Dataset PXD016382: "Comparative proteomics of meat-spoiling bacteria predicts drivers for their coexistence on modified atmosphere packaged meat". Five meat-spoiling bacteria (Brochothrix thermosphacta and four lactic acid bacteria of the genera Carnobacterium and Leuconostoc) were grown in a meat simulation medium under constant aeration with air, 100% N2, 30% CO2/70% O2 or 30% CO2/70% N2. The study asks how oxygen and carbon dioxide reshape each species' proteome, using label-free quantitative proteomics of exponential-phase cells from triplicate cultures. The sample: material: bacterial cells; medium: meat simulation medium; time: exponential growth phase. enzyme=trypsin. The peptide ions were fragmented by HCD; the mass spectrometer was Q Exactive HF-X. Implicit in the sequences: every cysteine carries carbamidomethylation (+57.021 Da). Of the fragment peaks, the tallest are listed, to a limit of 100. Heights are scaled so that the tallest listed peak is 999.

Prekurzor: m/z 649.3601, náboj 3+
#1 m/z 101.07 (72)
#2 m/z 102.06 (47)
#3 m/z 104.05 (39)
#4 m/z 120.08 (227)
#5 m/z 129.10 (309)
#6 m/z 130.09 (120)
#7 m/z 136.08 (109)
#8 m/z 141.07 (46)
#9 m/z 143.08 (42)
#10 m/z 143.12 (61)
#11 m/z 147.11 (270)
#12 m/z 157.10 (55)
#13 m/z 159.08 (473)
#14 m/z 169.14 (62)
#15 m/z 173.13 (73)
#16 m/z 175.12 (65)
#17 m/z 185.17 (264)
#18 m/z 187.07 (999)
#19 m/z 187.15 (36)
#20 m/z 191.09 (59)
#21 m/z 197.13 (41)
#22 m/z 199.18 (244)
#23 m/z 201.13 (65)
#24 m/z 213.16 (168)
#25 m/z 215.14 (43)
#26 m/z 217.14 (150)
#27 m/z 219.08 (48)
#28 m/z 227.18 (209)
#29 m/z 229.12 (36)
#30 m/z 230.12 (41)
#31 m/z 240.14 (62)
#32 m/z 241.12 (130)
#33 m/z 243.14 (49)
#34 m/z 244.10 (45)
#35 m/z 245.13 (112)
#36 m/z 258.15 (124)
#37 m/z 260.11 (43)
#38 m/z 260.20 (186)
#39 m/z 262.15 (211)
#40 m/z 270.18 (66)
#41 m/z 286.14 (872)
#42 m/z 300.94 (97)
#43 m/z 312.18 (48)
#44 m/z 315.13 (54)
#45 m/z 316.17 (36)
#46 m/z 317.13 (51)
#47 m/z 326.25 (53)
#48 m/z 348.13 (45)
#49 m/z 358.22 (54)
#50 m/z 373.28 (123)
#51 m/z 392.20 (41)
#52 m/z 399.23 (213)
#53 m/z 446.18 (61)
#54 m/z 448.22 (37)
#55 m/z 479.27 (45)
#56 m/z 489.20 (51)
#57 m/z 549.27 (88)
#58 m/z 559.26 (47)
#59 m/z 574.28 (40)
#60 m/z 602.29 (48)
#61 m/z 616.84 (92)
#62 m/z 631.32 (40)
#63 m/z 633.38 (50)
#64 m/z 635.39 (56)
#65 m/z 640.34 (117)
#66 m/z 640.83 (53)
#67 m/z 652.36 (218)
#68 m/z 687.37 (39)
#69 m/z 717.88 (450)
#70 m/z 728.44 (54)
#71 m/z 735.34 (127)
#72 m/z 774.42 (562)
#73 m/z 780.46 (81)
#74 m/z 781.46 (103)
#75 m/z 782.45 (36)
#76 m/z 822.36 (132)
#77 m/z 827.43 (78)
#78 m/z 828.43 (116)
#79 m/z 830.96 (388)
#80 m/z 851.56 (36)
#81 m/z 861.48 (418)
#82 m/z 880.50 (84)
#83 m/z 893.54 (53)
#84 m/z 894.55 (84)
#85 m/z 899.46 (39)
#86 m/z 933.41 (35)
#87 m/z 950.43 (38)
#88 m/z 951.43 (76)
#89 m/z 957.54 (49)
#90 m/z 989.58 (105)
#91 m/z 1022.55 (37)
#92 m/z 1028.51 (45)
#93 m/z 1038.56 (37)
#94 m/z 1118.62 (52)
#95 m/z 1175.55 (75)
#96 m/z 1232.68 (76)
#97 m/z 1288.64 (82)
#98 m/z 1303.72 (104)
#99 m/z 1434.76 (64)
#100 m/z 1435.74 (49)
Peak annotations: 187.07 b2, 286.14 b3, 774.42 y13^2, 159.08 a2, 717.88 y12^2, 861.48 y7, 830.96 y14^2, 129.10 y1-18, 147.11 y1, 185.17 internal-VI-28, 199.18 internal-II-28, 120.08 imm F, 652.36 y11^2, 399.23 b4, 227.18 internal-II, 260.20 y2, 213.16 internal-VI, 217.14 internal-IM-28, 258.15 a3, 373.28 y3, 130.09 y1-17, 245.13 internal-IM, 989.58 y8, 1303.72 y11, 616.84 y10^2, 880.50 y15^2, 1232.68 y10, 201.13 internal-DI-28, 1434.76 y12, 446.18 internal-MANE, 635.39 y5, 358.22 internal-IIM, 315.13 internal-ANE, 326.25 internal-VII, 1118.62 y9, 489.20 internal-PEFD, 317.13 internal-MAN, 602.29 internal-PEFDI, 102.06 imm E, 244.10 internal-NE, 104.05 imm M, 316.17 internal-IMA, 229.12 internal-DI, 187.15 y3^2
Interpretation: DAVIIMANEKPEFDILK (confident, 99%)
Modified residues: none | Molecular formula: C88H144N20O27S | Calculated mass: 1945.0231 Da | Precursor error: +18.2 ppm | Bonds covered: 13 of 16 | Protein's organism: Carnobacterium maltaromaticum | Precursor neutral mass: 1945.058 Da | Residues whose order the peaks leave open: D1-A2, P11-E12, F13-D14
Probably mixed in: KPFFIFLTQSGETADSR (3+), giving 175.12 y1, 262.15 y2, 549.27 y5, 633.38 b5, 735.34 y7, 780.46 b6, 893.54 b7, 950.43 y9